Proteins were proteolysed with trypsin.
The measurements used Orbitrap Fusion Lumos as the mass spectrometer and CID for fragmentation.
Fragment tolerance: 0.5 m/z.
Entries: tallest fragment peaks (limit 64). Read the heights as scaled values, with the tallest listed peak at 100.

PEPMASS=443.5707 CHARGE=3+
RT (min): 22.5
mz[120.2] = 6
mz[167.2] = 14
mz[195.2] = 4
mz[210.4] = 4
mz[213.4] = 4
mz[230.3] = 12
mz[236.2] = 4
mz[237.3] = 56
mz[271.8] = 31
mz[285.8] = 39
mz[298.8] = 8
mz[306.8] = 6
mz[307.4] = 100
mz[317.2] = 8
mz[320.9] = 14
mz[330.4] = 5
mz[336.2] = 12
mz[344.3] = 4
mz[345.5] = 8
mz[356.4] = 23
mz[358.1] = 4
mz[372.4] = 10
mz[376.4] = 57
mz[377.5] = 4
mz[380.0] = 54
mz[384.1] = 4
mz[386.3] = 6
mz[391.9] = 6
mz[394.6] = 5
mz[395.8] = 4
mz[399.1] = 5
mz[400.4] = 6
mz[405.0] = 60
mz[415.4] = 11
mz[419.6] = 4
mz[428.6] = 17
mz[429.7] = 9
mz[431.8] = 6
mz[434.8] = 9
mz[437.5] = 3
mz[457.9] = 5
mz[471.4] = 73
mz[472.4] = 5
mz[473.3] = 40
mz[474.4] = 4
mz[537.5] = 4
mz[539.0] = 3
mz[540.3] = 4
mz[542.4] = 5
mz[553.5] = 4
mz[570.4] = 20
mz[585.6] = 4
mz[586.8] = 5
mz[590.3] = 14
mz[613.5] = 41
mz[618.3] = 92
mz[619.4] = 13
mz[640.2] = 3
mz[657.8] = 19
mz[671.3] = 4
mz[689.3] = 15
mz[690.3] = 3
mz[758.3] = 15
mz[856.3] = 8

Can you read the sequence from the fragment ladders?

The precursor at m/z 443.5707 with charge 3+ has a neutral mass of 1327.690 Da.

y series read C-terminus first; origin at water plus a proton (19.018):
y1 376.4: +357.4 = K(+229.16)
y2 473.3: +96.9 = P
y 640.2: +166.9 = a gap (residues unknown)
End of the y ladder to MH+: 688.5 = a gap (residues unknown)

The b series is read from the N-terminus and starts from a proton (1.007):
b1 317.2: +316.2 = S with the terminal +229.16
b3 471.4: +154.2 = a gap consistent with G + P
b4 618.3: +146.9 = F
b5 689.3: +71.0 = A
b 856.3: +167.0 = a gap (residues unknown)
Mass difference, last b ion to MH+ minus H2O: 454.4 = a gap consistent with K(+229.16) + P

These steps get as far as [TMT6plex]-S[154.2]FA[167.0]PK[TMT6plex], leaving the gaps open.

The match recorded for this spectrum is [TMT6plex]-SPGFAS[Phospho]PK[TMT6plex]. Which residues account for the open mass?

154.2 Da is PG, whose residues add up to 154.074.
167.0 Da is S[Phospho], whose residues add up to 166.998.
The whole peptide comes to 1327.694 Da, against 1327.690 measured.

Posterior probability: 0.99
Fragment matches:
376.4: y1
473.3: y2
237.3: y2++
640.2: y3
320.9: y3++
356.4: y4++
317.2: b1
471.4: b3
618.3: b4
689.3: b5
856.3: b6
542.4: y3-H3PO4
271.8: y3-H3PO4++
307.4: y4-H3PO4++
457.9: y7-H3PO4++
336.2: b5-H2O++
758.3: b6-H3PO4
380.0: b6-H3PO4++
386.3: a2
428.6: b7-H3PO4++ or b6++
120.2: imm(F)
377.5: y1 M+1
472.4: b3 M+1
474.4: y2 M+1
619.4: b4 M+1
690.3: b5 M+1